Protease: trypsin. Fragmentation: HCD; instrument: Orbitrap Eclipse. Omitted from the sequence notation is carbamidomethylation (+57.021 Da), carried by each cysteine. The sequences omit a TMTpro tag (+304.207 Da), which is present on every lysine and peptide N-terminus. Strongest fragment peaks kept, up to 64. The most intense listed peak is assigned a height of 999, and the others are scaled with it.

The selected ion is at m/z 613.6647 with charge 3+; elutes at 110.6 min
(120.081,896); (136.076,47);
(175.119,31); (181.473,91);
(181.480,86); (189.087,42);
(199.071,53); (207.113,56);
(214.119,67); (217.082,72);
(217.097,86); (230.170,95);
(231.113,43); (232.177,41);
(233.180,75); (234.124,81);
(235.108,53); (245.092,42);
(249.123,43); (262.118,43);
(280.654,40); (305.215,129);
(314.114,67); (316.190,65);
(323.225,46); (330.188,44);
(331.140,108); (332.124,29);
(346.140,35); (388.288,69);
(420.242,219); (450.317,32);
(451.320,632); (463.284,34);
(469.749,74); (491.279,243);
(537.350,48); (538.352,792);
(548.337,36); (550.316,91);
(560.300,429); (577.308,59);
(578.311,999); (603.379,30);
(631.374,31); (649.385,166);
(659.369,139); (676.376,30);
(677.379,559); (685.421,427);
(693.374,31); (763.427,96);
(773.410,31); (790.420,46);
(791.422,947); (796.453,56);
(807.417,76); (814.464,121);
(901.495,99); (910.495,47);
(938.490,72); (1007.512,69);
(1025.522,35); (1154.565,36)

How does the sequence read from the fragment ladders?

A precursor at m/z 613.6647 with charge 3+ means a neutral mass of 1837.972 Da.

Reading the y ions from the C-terminus, with water plus a proton (19.018) as the start:
y1 451.320: +432.302 = K(+304.21)
y2 538.352: +87.032 = S
y3 685.421: +147.069 = F
y4 814.464: +129.043 = E
y5 901.495: +87.031 = S
Last y ion to whole peptide (MH+): 937.48 = a gap, left open

In the b series, reading runs from the N-terminus and begins at a proton (1.007):
b1 420.242: +419.235 = D with the terminal +304.21
b2 491.279: +71.037 = A
b3 578.311: +87.032 = S
b4 677.379: +99.068 = V
b5 791.422: +114.043 = N
b6 938.490: +147.068 = F
b7 1025.522: +87.032 = S
b8 1154.565: +129.043 = E
Beyond the last b ion, up to the whole peptide (MH+, less water): 666.40 = a gap, left open

The peptide matched here is DASVNFSEFSK; its mass is calculated as 1837.971 Da.

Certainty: high
What each peak is: y1+ at 451.320; y2+ at 538.352; y3+ at 685.421; y4+ at 814.464; y5+ at 901.495; b1+ at 420.242; b2+ at 491.279; b3+ at 578.311; b4+ at 677.379; b5+ at 791.422; b6+ at 938.490; b7+ at 1025.522; b8+ at 1154.565; y4-H2O+ at 796.453; b3-H2O+ at 560.300; b4-H2O+ at 659.369; b5-H2O+ at 773.410; b7-H2O+ at 1007.512; a2+ at 463.284; a3+ at 550.316; a4+ at 649.385; a5+ at 763.427; a6+ at 910.495; int. SE-CO at 189.087; int. SE-H2O at 199.071; int. FS-CO at 207.113; int. VN at 214.119; int. SE at 217.082; int. FS-H2O at 217.097; int. NF-CO at 234.124; int. FS at 235.108; int. NF at 262.118; Imm-F at 120.081; cleaved tag at 305.215